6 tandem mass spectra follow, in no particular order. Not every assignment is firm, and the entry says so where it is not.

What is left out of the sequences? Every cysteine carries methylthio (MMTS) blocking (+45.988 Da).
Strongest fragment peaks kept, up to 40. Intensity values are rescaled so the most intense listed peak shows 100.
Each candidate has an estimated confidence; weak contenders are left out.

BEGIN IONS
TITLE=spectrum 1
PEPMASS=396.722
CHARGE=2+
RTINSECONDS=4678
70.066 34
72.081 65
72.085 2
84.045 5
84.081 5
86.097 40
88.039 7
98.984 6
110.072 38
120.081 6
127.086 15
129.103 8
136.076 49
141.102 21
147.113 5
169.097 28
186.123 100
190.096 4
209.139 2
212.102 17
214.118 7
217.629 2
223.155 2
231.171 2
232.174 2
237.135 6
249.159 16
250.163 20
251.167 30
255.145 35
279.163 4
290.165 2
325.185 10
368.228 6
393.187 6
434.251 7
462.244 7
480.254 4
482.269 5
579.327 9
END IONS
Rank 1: NVPNLHV
Confidence: 0.55
Neutral mass: 791.429 Da
Fragment assignments: imm P at 70.066, imm V at 72.081, imm L/I at 86.097, imm H at 110.072, a2 at 186.123, int PN at 212.102, b2 at 214.118, y2-18 at 237.135, y2 at 255.145, y5(2+) at 290.165, int PNL at 325.185, y3 at 368.228, int PNLH at 462.244, y4 at 482.269, y5 at 579.327

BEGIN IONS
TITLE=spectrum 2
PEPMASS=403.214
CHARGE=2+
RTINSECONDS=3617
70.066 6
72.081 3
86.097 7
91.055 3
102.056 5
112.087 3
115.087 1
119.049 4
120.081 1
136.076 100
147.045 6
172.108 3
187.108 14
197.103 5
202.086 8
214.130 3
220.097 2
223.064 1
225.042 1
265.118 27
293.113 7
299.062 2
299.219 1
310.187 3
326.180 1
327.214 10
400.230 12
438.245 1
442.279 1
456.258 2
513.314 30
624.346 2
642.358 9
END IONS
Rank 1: YELGRPA
Confidence: 0.95
Intensity explained: 84%
Neutral mass: 804.413 Da
Fragment assignments: imm P at 70.066, imm L/I at 86.097, imm E at 102.056, imm R-17 at 112.087, imm Y at 136.076, y2 at 187.108, int GR at 214.130, a2 at 265.118, b2 at 293.113, y3-17 at 326.180, int LGR at 327.214, y4 at 400.230, int ELGR at 456.258, y5 at 513.314, y6-18 at 624.346, y6 at 642.358

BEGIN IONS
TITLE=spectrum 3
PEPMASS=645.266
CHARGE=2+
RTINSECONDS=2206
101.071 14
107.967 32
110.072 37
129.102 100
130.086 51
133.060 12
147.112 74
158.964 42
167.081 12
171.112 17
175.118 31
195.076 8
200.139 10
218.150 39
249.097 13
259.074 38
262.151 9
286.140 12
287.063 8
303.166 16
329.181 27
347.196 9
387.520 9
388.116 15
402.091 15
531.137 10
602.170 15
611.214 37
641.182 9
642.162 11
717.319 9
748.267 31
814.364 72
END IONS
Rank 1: LGDQQHCDEAK
Confidence: 0.99
Intensity explained: 56%
Neutral mass: 1288.517 Da
Fragment assignments: imm Q at 101.071, imm H at 110.072, y1-18 at 129.102, y1-17 at 130.086, y1 at 147.112, b2 at 171.112, y2-18 at 200.139, y2 at 218.150, b3 at 286.140, y3-18 at 329.181, y3 at 347.196, int HCD at 402.091, y5 at 611.214, y6 at 748.267

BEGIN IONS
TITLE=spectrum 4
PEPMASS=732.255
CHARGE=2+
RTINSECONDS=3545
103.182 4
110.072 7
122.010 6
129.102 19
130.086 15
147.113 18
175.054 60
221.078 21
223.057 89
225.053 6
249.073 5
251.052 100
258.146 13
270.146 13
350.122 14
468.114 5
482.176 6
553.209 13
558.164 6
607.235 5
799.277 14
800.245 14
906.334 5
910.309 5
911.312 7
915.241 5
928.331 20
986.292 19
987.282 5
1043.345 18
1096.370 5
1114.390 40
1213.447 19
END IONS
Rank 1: TCVADESHAGCEK plus a sodium ion in place of a proton (+21.982 Da), site not determined
Confidence: 0.90
Neutral mass: 1462.495 Da
Fragment assignments: imm H at 110.072, y1-18 at 129.102, y1-17 at 130.086, y1 at 147.113, int CV-28 at 221.078, a2 at 223.057, int CV at 249.073, b2 at 251.052, y2-18 at 258.146, b3 at 350.122, y4 at 482.176, y5 at 553.209, b5 at 558.164, y11(2+) at 607.235, y8 at 906.334, b8 at 911.312, y9 at 1043.345, y10-18 at 1096.370, y10 at 1114.390, y11 at 1213.447

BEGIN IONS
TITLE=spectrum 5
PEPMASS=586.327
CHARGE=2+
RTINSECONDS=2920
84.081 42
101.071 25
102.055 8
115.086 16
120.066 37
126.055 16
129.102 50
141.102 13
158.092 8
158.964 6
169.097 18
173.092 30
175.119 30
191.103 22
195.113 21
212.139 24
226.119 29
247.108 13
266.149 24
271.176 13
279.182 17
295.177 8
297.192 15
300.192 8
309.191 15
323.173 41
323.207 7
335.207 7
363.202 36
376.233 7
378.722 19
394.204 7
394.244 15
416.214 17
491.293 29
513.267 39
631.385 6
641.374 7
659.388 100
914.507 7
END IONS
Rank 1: KPAPPPAPPQAT
Confidence: 0.99
Intensity explained: 72%
Neutral mass: 1170.639 Da
Fragment assignments: imm K-17 at 84.081, imm Q at 101.071, y1-18 at 102.055, y1 at 120.066, int PA-28 at 141.102, int PA at 169.097, y2-18 at 173.092, y2 at 191.103, int PP at 195.113, int PQ at 226.119, int PAP at 266.149, b3-18 at 279.182, b3 at 297.192, int PPQ at 323.173, int PAPP at 363.202, b4-18 at 376.233, b8(2+) at 378.722, b4 at 394.244, y4 at 416.214, b5 at 491.293, y5 at 513.267, b7-18 at 641.374, b7 at 659.388

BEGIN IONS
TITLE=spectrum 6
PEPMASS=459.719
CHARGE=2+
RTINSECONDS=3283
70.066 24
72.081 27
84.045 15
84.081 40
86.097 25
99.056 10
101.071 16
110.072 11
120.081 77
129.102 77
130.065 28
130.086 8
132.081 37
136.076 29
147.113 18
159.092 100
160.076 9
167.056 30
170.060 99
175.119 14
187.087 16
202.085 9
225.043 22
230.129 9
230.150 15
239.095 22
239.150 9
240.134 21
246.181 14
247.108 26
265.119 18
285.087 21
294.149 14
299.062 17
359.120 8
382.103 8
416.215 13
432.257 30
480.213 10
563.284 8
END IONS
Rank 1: no reliable match
Neutral mass: 917.423 Da

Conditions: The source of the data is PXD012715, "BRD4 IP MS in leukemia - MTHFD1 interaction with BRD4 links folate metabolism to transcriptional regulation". In terms of species, the sample is from Homo sapiens. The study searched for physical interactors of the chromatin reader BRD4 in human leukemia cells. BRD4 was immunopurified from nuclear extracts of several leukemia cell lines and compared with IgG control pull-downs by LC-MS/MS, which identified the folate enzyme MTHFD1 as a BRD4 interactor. Recorded for this sample: material: nuclear extract of leukemia cells; treatment: anti-BRD4 pull-down; extract: BRD4 immunopurification, on-bead digest. Protease for the digest: trypsin. Run on Q Exactive, fragmented with HCD.